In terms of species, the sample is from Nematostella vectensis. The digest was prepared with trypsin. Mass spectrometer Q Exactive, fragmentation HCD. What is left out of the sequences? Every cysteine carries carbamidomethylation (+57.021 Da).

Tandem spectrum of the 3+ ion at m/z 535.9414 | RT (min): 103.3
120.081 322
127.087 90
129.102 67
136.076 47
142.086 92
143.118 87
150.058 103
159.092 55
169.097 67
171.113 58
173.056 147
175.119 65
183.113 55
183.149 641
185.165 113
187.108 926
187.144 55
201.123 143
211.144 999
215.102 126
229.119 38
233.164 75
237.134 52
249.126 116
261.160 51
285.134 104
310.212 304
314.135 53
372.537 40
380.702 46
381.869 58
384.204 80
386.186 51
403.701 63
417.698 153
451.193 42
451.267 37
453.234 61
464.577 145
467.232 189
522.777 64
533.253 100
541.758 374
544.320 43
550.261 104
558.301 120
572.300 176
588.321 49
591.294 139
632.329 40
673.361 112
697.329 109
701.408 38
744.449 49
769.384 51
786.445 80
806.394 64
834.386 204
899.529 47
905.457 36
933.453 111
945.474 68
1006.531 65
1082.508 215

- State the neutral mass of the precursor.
  1604.802 Da; that is (m/z − 1.00728) times 3.

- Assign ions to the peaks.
  y1 +M (150.058); y2 +V (249.126); y3 +H (386.186); y4 +F (533.253); y5 +V (632.329); y6 +H (769.384); y9 +PTD (1082.508); y9++ (541.758); y10++ +V (591.294); y12+++ +PL (464.577); b2 +DV (215.102); a2 (187.108); VPL internal (310.212); PTD internal (314.135); HVF internal (384.204); PTDH internal (451.193); PTDHV internal (550.261); PTDHVF internal (697.329); F immonium (120.081)

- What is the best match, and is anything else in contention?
  DVPLVPTDHVFHVM
Conf.: confident